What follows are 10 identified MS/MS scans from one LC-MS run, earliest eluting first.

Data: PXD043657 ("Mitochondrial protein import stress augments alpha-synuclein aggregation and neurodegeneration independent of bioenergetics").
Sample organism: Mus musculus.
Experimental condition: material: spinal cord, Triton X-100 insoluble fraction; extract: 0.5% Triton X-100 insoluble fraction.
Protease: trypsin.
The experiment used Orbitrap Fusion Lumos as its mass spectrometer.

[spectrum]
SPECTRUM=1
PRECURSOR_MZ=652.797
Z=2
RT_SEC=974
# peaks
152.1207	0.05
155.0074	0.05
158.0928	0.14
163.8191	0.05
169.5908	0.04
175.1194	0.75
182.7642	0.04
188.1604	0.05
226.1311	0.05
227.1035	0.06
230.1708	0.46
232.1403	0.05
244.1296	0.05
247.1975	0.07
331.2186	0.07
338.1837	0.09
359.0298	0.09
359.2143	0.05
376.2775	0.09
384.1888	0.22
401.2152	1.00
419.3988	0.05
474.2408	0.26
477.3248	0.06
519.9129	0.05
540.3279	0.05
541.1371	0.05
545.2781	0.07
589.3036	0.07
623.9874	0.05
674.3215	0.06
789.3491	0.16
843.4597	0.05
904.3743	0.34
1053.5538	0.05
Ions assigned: 158.0928 y1-NH3; 175.1194 y1; 227.1035 internal PE; 230.1708 whole tag; 331.2186 a1; 359.2143 b1; 384.1888 y3-NH3; 401.2152 y3; 474.2408 b2; 545.2781 b3; 674.3215 b4; 789.3491 b5; 904.3743 b6
Candidates, best first:
1) [TMT6plex]-EDAEDDPER (prob. 99%)
Taxon: Mus musculus
Measured neutral mass: 1303.579 Da

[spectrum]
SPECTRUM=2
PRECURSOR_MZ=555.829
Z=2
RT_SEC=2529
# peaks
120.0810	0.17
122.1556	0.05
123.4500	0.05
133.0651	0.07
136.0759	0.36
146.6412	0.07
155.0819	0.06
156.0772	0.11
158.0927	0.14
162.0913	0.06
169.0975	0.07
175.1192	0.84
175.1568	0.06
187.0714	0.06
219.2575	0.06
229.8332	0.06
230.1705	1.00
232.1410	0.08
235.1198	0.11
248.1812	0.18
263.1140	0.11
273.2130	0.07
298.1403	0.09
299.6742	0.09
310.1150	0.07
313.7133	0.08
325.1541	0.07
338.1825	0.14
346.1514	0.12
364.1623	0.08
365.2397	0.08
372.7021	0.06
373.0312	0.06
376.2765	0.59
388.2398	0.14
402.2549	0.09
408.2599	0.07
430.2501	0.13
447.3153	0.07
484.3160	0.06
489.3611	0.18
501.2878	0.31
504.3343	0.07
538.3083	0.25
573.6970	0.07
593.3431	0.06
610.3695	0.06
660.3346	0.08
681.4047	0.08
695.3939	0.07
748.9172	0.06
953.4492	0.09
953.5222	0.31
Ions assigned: 158.0927 y1-NH3; 175.1192 y1; 230.1705 whole tag; 273.2130 a1; 298.1403 internal EAP; 402.2549 a2; 430.2501 b2; 501.2878 b3; 593.3431 y5-NH3; 610.3695 y5; 681.4047 y6; 695.3939 b5
Candidates, best first:
1) [TMT6plex]-AEAPPLQR (prob. 95%)
Taxon: Mus musculus
Measured neutral mass: 1109.643 Da

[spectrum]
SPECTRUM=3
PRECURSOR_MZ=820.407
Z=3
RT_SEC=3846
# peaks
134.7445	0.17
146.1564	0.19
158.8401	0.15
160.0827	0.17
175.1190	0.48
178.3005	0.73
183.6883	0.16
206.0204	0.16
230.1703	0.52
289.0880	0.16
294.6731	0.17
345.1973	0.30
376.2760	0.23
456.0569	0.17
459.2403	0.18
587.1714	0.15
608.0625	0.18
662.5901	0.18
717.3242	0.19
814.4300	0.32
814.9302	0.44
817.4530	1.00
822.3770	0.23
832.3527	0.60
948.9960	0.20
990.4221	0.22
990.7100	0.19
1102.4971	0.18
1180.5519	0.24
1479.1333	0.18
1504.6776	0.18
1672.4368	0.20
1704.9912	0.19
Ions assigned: 175.1190 y1; 230.1703 whole tag; 345.1973 b1; 459.2403 b2; 717.3242 b4; 814.4300 y15(2+); 814.9302 y15(2+) isotope; 817.4530 y7; 832.3527 b5; 990.4221 b7
Candidates, best first:
1) [TMT6plex]-DNEEDTGLNPGRDSVTNQIR (prob. 90%)
Taxon: Mus musculus
Measured neutral mass: 2458.199 Da

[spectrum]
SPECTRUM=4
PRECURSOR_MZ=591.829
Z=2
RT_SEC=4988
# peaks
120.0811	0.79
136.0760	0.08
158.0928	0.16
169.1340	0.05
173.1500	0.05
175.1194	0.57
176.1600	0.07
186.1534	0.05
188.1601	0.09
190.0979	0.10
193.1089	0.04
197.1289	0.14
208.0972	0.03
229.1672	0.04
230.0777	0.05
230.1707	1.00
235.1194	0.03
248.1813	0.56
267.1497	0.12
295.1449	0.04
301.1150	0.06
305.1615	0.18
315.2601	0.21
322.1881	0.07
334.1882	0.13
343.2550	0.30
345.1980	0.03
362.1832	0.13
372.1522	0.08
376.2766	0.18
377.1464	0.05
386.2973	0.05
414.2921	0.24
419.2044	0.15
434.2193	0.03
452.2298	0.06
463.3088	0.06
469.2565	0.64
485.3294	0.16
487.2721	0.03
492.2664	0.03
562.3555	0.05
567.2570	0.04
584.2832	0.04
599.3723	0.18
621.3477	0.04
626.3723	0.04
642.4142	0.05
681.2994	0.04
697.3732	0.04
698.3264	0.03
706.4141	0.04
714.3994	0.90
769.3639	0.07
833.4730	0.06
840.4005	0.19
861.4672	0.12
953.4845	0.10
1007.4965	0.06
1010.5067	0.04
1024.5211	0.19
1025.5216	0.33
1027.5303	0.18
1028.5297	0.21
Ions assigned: 120.0811 imm(F); 158.0928 y1-NH3; 175.1194 y1; 230.0777 internal ND; 230.1707 whole tag; 267.1497 internal FF-CO; 295.1449 internal FF; 301.1150 internal AND; 305.1615 y2-NH3; 315.2601 a1; 322.1881 y2; 343.2550 b1; 372.1522 internal AAND; 377.1464 internal NDF; 386.2973 a2; 414.2921 b2; 452.2298 y3-NH3; 469.2565 y3; 485.3294 b3; 567.2570 y4-NH3; 584.2832 y4; 599.3723 b4; 681.2994 y5-NH3; 697.3732 b5-NH3; 698.3264 y5; 714.3994 b5; 769.3639 y6; 833.4730 a6; 840.4005 y7; 861.4672 b6
Candidates, best first:
1) [TMT6plex]-LAANDFFR (prob. 99%)
Taxon: Mus musculus
Measured neutral mass: 1181.643 Da

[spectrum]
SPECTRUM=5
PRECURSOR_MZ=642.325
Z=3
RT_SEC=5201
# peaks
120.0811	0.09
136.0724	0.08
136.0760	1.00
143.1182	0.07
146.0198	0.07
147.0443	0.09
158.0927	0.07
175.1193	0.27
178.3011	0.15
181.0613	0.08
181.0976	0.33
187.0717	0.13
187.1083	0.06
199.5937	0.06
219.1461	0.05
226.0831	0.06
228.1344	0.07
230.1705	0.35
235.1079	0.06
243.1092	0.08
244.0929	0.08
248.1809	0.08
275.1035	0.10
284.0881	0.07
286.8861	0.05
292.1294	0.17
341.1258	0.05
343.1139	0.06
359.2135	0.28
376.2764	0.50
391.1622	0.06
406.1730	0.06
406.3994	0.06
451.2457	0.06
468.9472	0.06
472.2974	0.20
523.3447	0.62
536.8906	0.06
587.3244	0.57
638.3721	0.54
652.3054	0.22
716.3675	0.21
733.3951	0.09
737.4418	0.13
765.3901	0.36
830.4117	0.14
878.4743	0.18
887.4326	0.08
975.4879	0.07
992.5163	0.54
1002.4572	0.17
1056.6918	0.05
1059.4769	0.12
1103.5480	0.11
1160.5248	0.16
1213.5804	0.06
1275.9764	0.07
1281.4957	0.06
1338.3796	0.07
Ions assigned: 120.0811 imm(F); 230.1705 whole tag; 359.2135 b1; 376.2764 y1; 472.2974 b2; 523.3447 y2; 587.3244 b3; 638.3721 y3; 716.3675 b4; 737.4418 y4; 830.4117 b5; 887.4326 b6; 1002.4572 b7; 1059.4769 b8
Candidates, best first:
1) [TMT6plex]-ELDENGDGEVDFK[TMT6plex] (prob. 99%)
Taxon: Mus musculus
Measured neutral mass: 1923.953 Da

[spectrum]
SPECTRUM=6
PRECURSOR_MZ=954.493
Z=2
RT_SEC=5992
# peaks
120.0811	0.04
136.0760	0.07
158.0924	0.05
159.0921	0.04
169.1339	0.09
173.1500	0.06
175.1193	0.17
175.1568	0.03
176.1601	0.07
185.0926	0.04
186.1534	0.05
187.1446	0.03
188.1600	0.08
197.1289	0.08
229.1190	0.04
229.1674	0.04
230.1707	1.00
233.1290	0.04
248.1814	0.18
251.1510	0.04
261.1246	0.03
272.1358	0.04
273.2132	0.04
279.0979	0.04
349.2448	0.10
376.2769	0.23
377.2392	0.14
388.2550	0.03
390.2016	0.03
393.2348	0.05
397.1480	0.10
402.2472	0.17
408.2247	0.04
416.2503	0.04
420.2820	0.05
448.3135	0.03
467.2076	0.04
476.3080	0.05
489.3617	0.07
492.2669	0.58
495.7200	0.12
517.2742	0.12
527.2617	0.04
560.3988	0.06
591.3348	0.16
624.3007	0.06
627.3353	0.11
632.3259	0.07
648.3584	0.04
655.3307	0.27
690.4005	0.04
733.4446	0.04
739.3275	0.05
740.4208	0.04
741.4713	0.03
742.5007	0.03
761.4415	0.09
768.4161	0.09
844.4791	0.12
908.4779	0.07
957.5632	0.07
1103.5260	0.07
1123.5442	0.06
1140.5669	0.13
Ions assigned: 120.0811 imm(F); 136.0760 imm(Y); 158.0924 y1-NH3; 175.1193 y1; 230.1707 whole tag; 272.1358 y2-NH3; 349.2448 a1; 377.2392 b1; 402.2472 y3; 408.2247 internal PPVN; 492.2669 b2; 517.2742 y4; 624.3007 internal PPVNTD; 627.3353 y11(2+); 655.3307 b3; 740.4208 a4; 768.4161 b4; 1123.5442 y10-NH3; 1140.5669 y10
Candidates, best first:
1) [TMT6plex]-FDYIPPVNTDDLNR (prob. 99%)
Taxon: Mus musculus
Measured neutral mass: 1906.971 Da

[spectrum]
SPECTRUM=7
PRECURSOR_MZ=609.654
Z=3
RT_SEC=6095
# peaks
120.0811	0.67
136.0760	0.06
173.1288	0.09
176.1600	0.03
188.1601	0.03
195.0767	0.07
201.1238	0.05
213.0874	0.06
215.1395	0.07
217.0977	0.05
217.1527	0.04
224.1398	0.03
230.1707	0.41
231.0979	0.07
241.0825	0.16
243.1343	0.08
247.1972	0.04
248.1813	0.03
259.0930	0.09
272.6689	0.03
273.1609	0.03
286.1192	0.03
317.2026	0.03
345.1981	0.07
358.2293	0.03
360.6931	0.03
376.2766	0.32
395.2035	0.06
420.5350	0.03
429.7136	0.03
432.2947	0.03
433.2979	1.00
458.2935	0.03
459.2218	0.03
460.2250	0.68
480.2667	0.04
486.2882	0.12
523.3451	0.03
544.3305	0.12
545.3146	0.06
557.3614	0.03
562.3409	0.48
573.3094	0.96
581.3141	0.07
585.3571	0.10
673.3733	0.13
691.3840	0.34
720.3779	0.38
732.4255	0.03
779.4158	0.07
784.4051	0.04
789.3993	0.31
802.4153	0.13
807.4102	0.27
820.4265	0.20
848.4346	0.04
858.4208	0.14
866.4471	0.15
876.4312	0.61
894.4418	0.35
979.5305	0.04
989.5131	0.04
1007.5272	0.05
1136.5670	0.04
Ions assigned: 120.0811 imm(F); 173.1288 internal SL-CO; 201.1238 internal SL; 215.1395 internal LE-CO; 217.1527 y2(2+); 230.1707 whole tag; 231.0979 internal EE-CO; 241.0825 internal EE-H2O; 243.1343 internal LE; 259.0930 internal EE; 272.6689 y3-H2O(2+); 273.1609 y3-NH3(2+); 317.2026 a1; 345.1981 b1; 376.2766 y1; 433.2979 y2; 460.2250 b2; 544.3305 y3-H2O; 545.3146 a3; 562.3409 y3; 573.3094 b3; 673.3733 y4-H2O; 691.3840 y4; 720.3779 b4; 779.4158 a5; 789.3993 b5-H2O; 802.4153 y5-H2O; 807.4102 b5; 820.4265 y5; 866.4471 a6; 876.4312 b6-H2O; 894.4418 b6; 979.5305 a7; 989.5131 b7-H2O; 1007.5272 b7; 1136.5670 b8
Candidates, best first:
1) [TMT6plex]-DDIFSSLEEEGK[TMT6plex] (prob. 99%)
Taxon: Mus musculus
Measured neutral mass: 1825.940 Da

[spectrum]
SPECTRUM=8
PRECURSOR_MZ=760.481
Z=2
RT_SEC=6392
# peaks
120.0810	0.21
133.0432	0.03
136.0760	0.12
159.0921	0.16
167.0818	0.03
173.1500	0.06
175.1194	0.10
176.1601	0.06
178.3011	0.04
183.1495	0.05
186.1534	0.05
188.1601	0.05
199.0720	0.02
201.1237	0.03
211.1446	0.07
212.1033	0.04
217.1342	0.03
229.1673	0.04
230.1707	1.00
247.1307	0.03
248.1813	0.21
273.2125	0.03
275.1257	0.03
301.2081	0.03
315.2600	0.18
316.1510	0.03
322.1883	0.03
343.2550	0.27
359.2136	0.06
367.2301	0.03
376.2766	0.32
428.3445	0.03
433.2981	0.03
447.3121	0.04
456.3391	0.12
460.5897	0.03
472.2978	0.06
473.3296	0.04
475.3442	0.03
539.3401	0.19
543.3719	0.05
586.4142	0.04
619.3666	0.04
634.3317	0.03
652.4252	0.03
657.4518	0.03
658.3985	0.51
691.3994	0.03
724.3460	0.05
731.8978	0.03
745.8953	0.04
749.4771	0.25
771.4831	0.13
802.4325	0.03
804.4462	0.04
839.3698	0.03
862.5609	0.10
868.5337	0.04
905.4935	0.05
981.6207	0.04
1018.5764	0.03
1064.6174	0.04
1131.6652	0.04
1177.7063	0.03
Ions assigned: 136.0760 imm(Y); 183.1495 internal LP-CO; 201.1237 internal IS; 211.1446 internal LP; 230.1707 whole tag; 315.2600 a1; 316.1510 internal ISD; 343.2550 b1; 376.2766 y1; 428.3445 a2; 456.3391 b2; 539.3401 y2; 543.3719 b3; 652.4252 y3; 658.3985 b4; 749.4771 y4; 771.4831 b5; 862.5609 y5; 868.5337 b6; 981.6207 b7; 1064.6174 y7; 1177.7063 y8
Candidates, best first:
1) [TMT6plex]-LISDLPIYK[TMT6plex] (prob. 90%)
2) [TMT6plex]-LISDLPLYK[TMT6plex] (prob. 5%)
The I/L forms fit the peaks equally well.
Measured neutral mass: 1518.947 Da

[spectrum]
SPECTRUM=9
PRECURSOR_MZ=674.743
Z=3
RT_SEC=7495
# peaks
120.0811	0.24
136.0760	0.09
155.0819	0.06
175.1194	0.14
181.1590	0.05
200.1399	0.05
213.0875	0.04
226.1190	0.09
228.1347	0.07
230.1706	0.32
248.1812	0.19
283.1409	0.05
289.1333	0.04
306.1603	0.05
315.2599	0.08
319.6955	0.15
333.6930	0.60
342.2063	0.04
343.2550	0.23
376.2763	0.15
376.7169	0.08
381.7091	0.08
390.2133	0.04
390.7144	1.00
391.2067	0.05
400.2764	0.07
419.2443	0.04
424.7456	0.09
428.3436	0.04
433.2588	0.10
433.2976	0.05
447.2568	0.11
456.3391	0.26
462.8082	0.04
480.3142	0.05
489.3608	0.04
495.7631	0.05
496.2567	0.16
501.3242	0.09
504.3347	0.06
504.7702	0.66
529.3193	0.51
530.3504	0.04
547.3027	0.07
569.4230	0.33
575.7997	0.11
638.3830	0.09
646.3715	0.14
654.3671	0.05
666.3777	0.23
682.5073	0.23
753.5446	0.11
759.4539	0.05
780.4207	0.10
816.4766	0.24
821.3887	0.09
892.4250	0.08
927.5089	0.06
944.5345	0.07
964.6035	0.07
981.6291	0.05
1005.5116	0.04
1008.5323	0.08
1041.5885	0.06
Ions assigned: 175.1194 y1; 230.1706 whole tag; 283.1409 internal GPQ; 289.1333 y2-NH3; 306.1603 y2; 315.2599 a1; 343.2550 b1; 419.2443 y3; 428.3436 a2; 456.3391 b2; 547.3027 y4; 569.4230 b3; 646.3715 y5; 682.5073 b4; 753.5446 b5; 759.4539 y6; 816.4766 y7; 927.5089 y8-NH3; 944.5345 y8; 964.6035 b8-NH3; 981.6291 b8; 1041.5885 y9
Candidates, best first:
1) [TMT6plex]-LIILANGGPQGLVQIMR (prob. 99%)
Taxon: Mus musculus
Measured neutral mass: 2021.207 Da
Another precursor seems to contribute: [TMT6plex]-EEAFDAIC[Carbamidomethyl]QLIAGK[TMT6plex]/3 at m/z 675.04, with 376.2763 y1; 433.2976 y2; 504.3347 y3; 821.3887 b5; 892.4250 b6; 1005.5116 b7

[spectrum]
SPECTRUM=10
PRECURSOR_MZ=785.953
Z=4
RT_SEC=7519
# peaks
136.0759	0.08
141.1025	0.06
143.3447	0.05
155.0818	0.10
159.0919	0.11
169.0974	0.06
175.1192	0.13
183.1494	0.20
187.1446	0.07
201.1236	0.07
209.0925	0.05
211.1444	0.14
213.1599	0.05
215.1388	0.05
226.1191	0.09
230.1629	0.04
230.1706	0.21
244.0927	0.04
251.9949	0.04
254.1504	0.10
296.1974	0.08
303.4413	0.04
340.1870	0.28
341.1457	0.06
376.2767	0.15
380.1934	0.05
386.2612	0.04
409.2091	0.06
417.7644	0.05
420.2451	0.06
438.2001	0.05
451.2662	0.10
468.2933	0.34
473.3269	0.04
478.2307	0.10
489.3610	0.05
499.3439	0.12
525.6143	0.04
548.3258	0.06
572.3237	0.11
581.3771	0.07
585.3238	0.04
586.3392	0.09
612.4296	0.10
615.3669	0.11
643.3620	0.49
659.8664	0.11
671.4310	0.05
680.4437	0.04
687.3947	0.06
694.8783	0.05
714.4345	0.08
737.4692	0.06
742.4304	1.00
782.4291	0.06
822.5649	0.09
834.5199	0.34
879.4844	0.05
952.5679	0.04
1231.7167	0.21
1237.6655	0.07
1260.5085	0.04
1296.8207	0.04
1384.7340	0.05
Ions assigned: 141.1025 internal PA-CO; 155.0818 internal PG; 169.0974 internal PA; 175.1192 y1; 183.1494 internal PL-CO; 187.1446 internal TI-CO; 201.1236 internal VT; 211.1444 internal PL; 213.1599 internal VL; 215.1388 internal TI; 226.1191 internal PAG; 230.1706 whole tag; 244.0927 internal EGG; 254.1504 internal PGV; 340.1870 internal PLE; 417.7644 y8(2+); 451.2662 y4-NH3; 468.2933 y4; 572.3237 b4; 581.3771 y5; 615.3669 a5; 643.3620 b5; 680.4437 y6; 714.4345 a6; 737.4692 y7; 742.4304 b6; 834.5199 y8; 952.5679 b8; 1231.7167 y13; 1237.6655 b11-H2O
Candidates, best first:
1) [TMT6plex]-VEGGAVPLESSVLVTIEPAGTAPGVIPPVR (prob. 90%)
Taxon: Mus musculus
Measured neutral mass: 3139.783 Da